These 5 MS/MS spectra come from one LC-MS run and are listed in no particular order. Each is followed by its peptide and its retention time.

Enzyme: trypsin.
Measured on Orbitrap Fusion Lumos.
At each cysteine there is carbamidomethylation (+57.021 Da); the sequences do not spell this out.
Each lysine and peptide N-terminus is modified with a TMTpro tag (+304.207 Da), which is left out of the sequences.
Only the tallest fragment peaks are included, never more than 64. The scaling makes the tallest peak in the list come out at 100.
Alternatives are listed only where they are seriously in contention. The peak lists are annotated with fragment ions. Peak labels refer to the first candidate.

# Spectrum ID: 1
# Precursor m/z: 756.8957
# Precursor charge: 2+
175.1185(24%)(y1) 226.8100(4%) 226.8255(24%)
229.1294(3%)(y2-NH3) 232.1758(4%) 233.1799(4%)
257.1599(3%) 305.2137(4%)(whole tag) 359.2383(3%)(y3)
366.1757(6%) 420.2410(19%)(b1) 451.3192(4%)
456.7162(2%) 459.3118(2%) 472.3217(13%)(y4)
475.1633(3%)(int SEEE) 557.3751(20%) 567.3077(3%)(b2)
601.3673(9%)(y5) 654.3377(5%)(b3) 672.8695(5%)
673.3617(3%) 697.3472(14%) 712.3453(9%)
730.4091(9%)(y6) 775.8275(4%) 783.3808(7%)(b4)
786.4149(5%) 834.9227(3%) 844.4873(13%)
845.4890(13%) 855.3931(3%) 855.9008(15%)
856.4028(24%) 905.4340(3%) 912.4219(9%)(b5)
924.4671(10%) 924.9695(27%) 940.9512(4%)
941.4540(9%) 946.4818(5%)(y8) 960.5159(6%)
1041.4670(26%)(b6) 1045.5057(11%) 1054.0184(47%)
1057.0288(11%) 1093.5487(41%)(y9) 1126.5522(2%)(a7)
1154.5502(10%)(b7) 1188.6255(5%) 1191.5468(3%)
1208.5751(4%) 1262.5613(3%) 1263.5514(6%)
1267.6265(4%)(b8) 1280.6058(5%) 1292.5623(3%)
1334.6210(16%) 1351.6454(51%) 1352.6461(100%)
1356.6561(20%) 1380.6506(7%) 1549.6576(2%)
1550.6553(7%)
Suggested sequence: DFSEEEIIAR
Certainty: 0.99
RT (min): 61.8

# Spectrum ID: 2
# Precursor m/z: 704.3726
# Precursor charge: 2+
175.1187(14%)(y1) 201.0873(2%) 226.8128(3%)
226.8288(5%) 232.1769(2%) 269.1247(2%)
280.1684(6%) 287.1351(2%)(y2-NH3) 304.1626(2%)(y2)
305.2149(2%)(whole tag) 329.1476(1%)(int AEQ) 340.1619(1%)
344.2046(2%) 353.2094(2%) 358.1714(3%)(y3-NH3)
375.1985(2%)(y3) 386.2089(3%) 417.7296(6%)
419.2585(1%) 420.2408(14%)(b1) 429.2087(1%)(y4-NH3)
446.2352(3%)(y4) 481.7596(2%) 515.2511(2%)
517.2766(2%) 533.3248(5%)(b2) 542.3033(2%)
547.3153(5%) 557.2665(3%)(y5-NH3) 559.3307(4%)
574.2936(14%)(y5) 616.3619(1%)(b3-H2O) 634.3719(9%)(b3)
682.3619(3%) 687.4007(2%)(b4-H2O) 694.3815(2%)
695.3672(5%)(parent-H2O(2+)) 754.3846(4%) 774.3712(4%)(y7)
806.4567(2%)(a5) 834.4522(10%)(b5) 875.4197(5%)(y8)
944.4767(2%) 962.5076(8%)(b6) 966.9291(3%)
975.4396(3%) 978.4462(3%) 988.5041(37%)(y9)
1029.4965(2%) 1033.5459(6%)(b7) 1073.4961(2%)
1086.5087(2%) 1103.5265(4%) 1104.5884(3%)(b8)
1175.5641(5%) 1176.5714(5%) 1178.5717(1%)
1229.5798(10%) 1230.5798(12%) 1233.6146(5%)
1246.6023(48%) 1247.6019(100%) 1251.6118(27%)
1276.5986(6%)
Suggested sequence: DLTAEQAAER
Certainty: 0.99
RT (min): 39.3

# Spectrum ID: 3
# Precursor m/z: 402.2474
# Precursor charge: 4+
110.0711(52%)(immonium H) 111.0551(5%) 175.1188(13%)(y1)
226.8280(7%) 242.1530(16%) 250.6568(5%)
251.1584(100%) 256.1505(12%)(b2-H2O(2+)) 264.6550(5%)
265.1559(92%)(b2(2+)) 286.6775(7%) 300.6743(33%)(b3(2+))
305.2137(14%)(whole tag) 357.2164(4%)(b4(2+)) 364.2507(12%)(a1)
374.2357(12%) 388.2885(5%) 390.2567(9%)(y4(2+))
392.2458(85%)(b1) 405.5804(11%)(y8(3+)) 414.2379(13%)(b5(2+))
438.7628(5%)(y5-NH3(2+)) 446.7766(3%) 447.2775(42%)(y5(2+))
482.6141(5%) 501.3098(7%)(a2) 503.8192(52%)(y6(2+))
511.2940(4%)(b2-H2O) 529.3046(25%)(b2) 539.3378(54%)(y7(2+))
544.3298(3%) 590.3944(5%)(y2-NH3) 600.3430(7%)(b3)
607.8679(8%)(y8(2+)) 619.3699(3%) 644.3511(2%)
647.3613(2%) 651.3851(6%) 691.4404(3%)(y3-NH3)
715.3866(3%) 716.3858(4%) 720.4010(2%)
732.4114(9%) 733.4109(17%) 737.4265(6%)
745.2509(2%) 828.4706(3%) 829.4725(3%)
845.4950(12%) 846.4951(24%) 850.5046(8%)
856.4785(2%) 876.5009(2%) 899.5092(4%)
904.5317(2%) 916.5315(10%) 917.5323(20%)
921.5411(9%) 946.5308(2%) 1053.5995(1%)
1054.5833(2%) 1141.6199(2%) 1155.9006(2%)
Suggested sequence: SHALNATKR
Certainty: 0.99
RT (min): 30.3

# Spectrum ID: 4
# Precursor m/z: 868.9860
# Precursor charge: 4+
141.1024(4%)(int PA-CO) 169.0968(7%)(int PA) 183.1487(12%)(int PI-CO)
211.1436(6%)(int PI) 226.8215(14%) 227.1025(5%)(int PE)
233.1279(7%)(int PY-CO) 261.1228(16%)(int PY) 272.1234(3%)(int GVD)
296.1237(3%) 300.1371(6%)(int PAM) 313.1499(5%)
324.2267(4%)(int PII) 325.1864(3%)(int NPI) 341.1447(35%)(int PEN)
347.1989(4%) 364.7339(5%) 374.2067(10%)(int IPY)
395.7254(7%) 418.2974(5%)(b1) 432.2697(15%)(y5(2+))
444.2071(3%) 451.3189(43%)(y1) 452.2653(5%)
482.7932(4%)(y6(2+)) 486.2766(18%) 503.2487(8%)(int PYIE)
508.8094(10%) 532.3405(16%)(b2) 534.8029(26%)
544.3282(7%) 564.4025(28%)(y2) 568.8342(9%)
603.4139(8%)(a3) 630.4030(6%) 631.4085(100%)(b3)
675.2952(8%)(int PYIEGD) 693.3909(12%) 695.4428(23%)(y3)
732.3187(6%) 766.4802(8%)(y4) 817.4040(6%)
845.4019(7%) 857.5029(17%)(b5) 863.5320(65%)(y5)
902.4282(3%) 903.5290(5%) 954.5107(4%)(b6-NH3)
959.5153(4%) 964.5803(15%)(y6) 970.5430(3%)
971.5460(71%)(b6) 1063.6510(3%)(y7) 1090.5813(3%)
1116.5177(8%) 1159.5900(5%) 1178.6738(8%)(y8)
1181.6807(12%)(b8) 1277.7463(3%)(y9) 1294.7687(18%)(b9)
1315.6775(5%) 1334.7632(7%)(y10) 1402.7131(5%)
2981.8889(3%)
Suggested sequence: LNVPENPIIPYIEGDGIGVDVTPAMLK
Certainty: 0.99
RT (min): 93.3

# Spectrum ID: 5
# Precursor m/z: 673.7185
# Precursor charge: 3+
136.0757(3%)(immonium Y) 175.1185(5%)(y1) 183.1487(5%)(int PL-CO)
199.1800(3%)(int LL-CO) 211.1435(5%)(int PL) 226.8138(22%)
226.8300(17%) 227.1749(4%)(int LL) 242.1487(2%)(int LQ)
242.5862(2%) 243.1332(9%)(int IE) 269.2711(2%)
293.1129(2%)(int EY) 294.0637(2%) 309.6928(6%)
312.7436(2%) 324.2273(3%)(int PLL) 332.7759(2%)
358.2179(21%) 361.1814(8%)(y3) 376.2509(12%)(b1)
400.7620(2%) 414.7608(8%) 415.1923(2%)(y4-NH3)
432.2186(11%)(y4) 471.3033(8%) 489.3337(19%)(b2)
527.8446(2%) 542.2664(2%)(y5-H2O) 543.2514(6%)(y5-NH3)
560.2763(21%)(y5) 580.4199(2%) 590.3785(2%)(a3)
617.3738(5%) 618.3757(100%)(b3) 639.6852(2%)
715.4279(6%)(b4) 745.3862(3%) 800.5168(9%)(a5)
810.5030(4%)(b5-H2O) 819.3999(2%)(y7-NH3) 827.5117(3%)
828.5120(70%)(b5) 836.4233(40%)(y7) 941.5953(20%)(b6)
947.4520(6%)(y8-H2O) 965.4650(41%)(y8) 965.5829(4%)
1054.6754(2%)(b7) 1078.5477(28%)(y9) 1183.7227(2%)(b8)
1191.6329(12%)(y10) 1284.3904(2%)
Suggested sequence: AIEPLLLEYLQAGER
Certainty: 0.99
RT (min): 91.8